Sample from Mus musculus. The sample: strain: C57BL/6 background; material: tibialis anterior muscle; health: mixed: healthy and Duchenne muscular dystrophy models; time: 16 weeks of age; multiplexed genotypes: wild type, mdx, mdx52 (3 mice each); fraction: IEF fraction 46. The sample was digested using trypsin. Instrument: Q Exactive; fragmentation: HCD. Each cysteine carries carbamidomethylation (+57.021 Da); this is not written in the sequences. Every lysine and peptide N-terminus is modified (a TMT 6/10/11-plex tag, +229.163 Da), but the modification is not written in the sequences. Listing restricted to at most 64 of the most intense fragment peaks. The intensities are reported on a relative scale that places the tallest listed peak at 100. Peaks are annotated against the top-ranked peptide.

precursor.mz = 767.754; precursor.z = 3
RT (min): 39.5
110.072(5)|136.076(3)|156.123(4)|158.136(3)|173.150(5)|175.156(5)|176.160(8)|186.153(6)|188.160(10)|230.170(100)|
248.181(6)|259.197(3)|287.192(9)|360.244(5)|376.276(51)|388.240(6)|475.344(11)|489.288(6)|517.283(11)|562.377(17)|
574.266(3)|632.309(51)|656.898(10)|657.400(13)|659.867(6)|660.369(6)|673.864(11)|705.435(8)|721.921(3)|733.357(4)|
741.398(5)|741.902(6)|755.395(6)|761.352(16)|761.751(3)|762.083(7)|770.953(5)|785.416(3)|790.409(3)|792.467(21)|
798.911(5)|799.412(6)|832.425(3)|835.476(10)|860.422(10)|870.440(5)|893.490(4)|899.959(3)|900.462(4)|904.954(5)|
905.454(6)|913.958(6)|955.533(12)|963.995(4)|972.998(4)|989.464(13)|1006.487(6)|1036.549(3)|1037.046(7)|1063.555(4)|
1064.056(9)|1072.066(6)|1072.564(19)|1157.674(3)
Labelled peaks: y1 +K = 376.276, y2 +V = 475.344, y3 +S = 562.377, y4 +E[Methyl] = 705.435, y5 +S = 792.467, y6 +Y = 955.533, y7++ +K = 656.898, y9++ +VE = 770.953, y10++ +E = 835.476, b1 +G = 287.192, b2 +T = 388.240, b3 +E = 517.283, b4 +D = 632.309, b5 +E = 761.352, b6 +V = 860.422, b7 +E = 989.464, b8++ +K = 673.864, b9++ +Y = 755.395, b10++ +S = 798.911, b11++ +E[Methyl] = 870.440, b12++ +S = 913.958, b12-H2O++ = 904.954, a1 = 259.197, a2 = 360.244, a3 = 489.288, a5 = 733.357, a6 = 832.425, precursor-H2O+++ = 761.751, precursor-NH3+++ = 762.083, Imm-Y = 136.076, cleaved tag = 230.170, y7++ M+1 = 657.400, b10++ M+1 = 799.412, b12-H2O++ M+1 = 905.454
Matches:
* GTEDEVEKYSE[Methyl]SVK (strong, 90%)
Modifications: methylation on E11
Source protein: Tropomyosin beta chain (Tpm2, P58774)
Position in protein: 52-65
Taxon: Mus musculus
Observed mass: 2300.240 Da